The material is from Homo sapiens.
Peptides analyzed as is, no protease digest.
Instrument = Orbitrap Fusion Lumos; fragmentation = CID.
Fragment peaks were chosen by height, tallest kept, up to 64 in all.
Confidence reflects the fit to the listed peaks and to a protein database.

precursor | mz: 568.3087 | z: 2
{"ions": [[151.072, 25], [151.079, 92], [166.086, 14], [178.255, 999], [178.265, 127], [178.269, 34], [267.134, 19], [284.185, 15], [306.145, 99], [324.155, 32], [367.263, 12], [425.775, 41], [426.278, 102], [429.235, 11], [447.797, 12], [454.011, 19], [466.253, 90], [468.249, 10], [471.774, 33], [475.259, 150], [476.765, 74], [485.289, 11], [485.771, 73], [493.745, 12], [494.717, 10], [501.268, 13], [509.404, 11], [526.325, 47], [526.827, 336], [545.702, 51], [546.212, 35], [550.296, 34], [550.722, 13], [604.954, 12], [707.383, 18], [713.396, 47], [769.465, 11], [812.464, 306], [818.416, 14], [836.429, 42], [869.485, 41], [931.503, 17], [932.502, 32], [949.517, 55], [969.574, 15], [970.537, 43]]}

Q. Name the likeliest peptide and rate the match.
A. {"SVIERQVGTF": "99%"}

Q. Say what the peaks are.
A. 166.086 y1 | 267.134 y2 | 306.145 y3-H2O | 324.155 y3 | 429.235 b4 | 466.253 y8-H2O^2 | 475.259 y8^2 | 476.765 b9-H2O^2 | 485.771 b9^2 | 707.383 y6 | 713.396 b6 | 812.464 b7 | 818.416 y7-H2O | 836.429 y7 | 869.485 b8 | 931.503 y8-H2O | 949.517 y8 | 970.537 b9

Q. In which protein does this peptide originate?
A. G patch domain-containing protein 3 (GPATCH3, Q96I76), residues 397 to 406.